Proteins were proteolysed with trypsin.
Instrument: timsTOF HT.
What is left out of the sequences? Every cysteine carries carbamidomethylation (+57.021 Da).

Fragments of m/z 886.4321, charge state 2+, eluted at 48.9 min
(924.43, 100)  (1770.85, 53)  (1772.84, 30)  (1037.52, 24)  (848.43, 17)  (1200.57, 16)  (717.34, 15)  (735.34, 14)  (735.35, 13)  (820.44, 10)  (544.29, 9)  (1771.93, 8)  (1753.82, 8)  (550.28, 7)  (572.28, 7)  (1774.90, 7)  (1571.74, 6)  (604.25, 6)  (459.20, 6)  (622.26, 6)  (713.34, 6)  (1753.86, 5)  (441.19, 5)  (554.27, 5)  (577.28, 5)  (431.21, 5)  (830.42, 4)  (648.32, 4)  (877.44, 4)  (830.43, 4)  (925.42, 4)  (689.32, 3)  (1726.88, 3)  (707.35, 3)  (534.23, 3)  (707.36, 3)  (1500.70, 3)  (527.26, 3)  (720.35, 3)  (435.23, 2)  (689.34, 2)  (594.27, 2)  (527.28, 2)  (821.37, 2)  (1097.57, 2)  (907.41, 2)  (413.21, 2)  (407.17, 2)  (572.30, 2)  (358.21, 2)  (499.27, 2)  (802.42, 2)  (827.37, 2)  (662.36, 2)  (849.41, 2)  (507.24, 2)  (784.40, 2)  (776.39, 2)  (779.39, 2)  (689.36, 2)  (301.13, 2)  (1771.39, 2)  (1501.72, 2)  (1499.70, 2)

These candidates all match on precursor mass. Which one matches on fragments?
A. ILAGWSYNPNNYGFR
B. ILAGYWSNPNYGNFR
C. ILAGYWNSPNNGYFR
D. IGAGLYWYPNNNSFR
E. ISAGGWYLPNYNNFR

E fits best. Matches (b and y ions) = 0 for A, 0 for B, 0 for C, 0 for D and 11 for E.

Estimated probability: 99%
Assignments:
550.28: y4
713.34: y5
827.37: y6
924.43: y7
1037.52: y8
1200.57: y9
1500.70: y12
1571.74: y13
572.28: b6
735.35: b7
848.43: b8
907.41: y7-NH3
821.37: y14-NH3²⁺
554.27: b6-H2O
717.34: b7-H2O
830.42: b8-H2O
544.29: a6
707.35: a7
820.44: a8
301.13: GGW internal
407.17: GWY internal